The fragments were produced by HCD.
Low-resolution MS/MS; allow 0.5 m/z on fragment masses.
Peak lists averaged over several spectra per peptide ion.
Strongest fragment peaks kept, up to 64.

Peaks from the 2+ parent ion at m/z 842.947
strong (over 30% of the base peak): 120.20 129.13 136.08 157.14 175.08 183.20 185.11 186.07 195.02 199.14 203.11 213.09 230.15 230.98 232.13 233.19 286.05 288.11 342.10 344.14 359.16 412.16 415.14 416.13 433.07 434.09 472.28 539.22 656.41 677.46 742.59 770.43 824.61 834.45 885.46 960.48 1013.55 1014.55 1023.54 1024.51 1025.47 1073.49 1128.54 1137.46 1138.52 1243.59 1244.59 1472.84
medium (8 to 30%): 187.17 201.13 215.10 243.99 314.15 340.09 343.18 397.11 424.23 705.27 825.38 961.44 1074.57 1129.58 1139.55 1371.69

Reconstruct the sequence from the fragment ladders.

The precursor at m/z 842.947, charge 2+, has a neutral mass of 1683.879 Da.

The y ladder begins at 19.018 (water plus a proton) and is read from the C-terminus:
y1 175.08: +156.06 = R
y2 288.11: +113.03 = L/I
y3 359.16: +71.05 = A
y4 472.28: +113.12 = L/I
y6 656.41: +184.13 = a gap that could be A + L/I, or P + S
y7 770.43: +114.02 = N
y8 885.46: +115.03 = D
y9 1014.55: +129.09 = E
y10 1128.54: +113.99 = N
y11 1243.59: +115.05 = D
y12 1371.69: +128.10 = K/Q
y13 1472.84: +101.15 = T
Subtracting the last y ion from MH+: 212.05 = a gap that could be D + P, or L/I + V

b series | from N-terminus | start H+ (1.007):
b2 213.09: +212.08 = a gap that could be D + P, or L/I + V
b3 314.15: +101.06 = T

That gives (212.08 Da)T(K/Q)DNEDN(184.13 Da)LALR; these steps do not settle the rest. Each L may be isoleucine.

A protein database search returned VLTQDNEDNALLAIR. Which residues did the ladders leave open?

212.08: VL, 212.152 by calculation
184.13: AL, 184.121 by calculation
Whole peptide: calculated 1683.879 Da, measured 1683.879.

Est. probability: 99%
Matched peaks: 157.14 y1-H2O | 175.08 y1 | 185.11 a2 | 195.02 b2-H2O | 213.09 b2 | 286.05 a3 | 288.11 y2 | 314.15 b3 | 359.16 y3 | 424.23 b4-H2O | 472.28 y4 | 539.22 b5-H2O | 656.41 y6 | 770.43 y7 | 885.46 y8 | 1014.55 y9 | 1128.54 y10 | 1129.58 y10 isotope | 1243.59 y11 | 1244.59 y11 isotope | 1371.69 y12 | 1472.84 y13